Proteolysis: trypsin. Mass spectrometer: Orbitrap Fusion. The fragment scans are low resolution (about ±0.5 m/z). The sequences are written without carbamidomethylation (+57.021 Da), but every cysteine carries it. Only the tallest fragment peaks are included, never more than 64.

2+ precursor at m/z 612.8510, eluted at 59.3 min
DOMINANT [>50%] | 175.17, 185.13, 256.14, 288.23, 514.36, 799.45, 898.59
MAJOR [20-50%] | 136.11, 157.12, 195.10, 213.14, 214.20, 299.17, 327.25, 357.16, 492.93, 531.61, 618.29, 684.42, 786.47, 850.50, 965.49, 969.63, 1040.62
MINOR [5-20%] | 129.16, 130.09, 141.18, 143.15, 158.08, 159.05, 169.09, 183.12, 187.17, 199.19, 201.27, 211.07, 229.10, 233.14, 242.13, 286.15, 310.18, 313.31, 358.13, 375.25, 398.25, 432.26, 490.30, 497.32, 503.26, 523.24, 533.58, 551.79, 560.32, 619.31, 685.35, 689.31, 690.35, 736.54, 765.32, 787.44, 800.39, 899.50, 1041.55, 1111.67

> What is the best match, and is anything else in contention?
LAAAVDAVPELR (confidence 99%)

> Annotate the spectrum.
157.12 = y1-H2O or a2, 175.17 = y1, 185.13 = b2, 256.14 = b3, 288.23 = y2, 299.17 = a4, 327.25 = b4, 398.25 = a5, 497.32 = y4-NH3, 514.36 = y4, 523.24 = b6-H2O, 684.42 = y6, 685.35 = y6 isotope, 799.45 = y7, 800.39 = y7 isotope, 898.59 = y8, 899.50 = y8 isotope, 969.63 = y9, 1040.62 = y10, 1041.55 = y10 isotope, 1111.67 = y11

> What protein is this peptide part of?
Maltokinase (mak, A0R6D9), residues 267 to 278.

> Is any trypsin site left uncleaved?
No missed cleavages.

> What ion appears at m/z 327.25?
m/z 327.25 corresponds to b4, i.e. the first 4 residues (LAAA), charge 1+.

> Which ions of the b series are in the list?
b2, b3 and b4.